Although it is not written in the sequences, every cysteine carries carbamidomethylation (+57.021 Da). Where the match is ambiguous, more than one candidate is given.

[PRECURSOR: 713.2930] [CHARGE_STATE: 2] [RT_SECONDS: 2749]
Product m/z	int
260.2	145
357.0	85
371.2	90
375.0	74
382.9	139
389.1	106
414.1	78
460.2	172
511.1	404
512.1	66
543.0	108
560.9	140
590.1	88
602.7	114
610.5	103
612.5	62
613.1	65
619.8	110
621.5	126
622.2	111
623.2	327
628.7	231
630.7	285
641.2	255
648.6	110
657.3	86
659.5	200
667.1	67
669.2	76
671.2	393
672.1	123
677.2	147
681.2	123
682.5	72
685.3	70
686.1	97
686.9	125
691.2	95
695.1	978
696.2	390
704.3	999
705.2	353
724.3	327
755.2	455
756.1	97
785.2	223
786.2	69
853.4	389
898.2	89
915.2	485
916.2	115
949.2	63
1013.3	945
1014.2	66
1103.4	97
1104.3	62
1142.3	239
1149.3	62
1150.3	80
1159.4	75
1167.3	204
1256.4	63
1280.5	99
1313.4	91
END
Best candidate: HDSSTLNCPM(ox)TF
P(correct): 0.95
Backbone bonds with an ion: 7 of 11
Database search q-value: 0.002
Protein's organism: Escherichia coli
Observed mass: 1424.571 Da
Peak labels: 414.1: y3; 511.1: y4; 671.2: y5; 785.2: y6; 898.2: y7; 641.2: b6; 755.2: b7; 915.2: b8; 1159.4: b10; 630.7: b11++; 623.2: b6-H2O; 1142.3: b10-NH3; 613.1: a6; 704.3: precursor-H2O++; 512.1: y4 M+1; 672.1: y5 M+1; 756.1: b7 M+1; 786.2: y6 M+1; 916.2: b8 M+1

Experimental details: The biological source of the sample is Escherichia coli. The study asks how formylation or acetylation of initiator methionines affects their oxidation and their enzymatic reduction by methionine sulfoxide reductases. These two runs appear to be in vitro assays of a formylated MobB N-terminal substrate reduced by MsrA or by MsrB. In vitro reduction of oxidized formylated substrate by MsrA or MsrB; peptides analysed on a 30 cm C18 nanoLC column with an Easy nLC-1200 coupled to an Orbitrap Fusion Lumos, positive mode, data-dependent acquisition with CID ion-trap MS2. Peptides were produced with trypsin as the protease. Fragmentation | CID. Fragment masses are of low resolution, good to about 0.5 m/z.